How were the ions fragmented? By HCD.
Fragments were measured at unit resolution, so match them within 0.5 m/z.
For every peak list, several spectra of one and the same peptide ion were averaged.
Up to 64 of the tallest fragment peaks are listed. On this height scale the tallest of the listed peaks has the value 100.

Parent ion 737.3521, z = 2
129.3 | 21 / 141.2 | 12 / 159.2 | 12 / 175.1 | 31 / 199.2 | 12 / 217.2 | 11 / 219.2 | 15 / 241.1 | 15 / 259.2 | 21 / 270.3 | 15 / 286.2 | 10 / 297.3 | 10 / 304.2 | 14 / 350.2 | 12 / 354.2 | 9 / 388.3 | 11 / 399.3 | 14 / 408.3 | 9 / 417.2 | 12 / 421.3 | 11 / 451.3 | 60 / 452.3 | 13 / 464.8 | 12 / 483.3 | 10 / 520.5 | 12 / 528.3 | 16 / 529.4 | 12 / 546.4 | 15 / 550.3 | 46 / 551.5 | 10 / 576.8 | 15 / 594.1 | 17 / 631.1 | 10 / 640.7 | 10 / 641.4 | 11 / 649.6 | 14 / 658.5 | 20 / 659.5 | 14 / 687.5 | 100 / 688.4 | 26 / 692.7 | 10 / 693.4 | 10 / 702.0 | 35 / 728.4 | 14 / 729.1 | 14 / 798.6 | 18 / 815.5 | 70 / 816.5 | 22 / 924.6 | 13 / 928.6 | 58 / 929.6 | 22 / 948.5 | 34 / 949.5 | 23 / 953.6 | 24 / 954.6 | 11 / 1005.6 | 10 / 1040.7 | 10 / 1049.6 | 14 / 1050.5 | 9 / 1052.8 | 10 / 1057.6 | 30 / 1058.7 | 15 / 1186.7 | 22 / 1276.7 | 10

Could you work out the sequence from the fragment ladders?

Given a precursor m/z of 737.3521 and a charge of 2+, the neutral mass equals 1472.690 Da.

Reading the y ions from the C-terminus, with water plus a proton (19.018) as the start:
y1 175.1: +156.1 = R
y2 304.2: +129.1 = E
y3 451.3: +147.1 = F
y4 550.3: +99.0 = V
y5 687.5: +137.2 = H
y6 815.5: +128.0 = K/Q
y7 928.6: +113.1 = L/I
y8 1057.6: +129.0 = E
y9 1186.7: +129.1 = E
How far from the last y ion to MH+? 287.0 = tentatively M + R, or T + W, order unknown

In the b series, reading runs from the N-terminus and begins at a proton (1.007):
b2 159.2: +158.2 = tentatively A + S, or G + T, order unknown
b4 417.2: +258.0 = a gap consistent with E + E
b5 546.4: +129.2 = E
b ion 924.6: +378.2 = residues not identified by this step

b 159.2 plus y 1186.7 differs from the neutral mass plus two protons by 128.8 = E

Partial sequence: [158.2 Da]EEEL(K/Q)HVFER. Any L could be I.

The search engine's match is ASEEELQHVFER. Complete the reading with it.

158.2 Da is AS, whose residues add up to 158.069.
Its calculated mass is 1472.690 Da, and the precursor gives 1472.690.

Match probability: 0.99
Fragment annotation:
  175.1 y1+
  304.2 y2+
  451.3 y3+
  550.3 y4+
  687.5 y5+
  815.5 y6+
  408.3 y6++
  928.6 y7+
  464.8 y7++
  1057.6 y8+
  1186.7 y9+
  594.1 y9++
  658.5 y10++
  702.0 y11++
  159.2 b2+
  417.2 b4+
  546.4 b5+
  924.6 b8+
  286.2 y2-H2O+
  141.2 b2-H2O+
  270.3 b3-H2O+
  399.3 b4-H2O+
  528.3 b5-H2O+
  1005.6 b9-H2O+
  641.4 b6-H2O+ or b11-H2O++
  728.4 precursor-H2O++
  452.3 y3+ isotope
  551.5 y4+ isotope
  688.4 y5+ isotope
  816.5 y6+ isotope
  929.6 y7+ isotope
  1058.7 y8+ isotope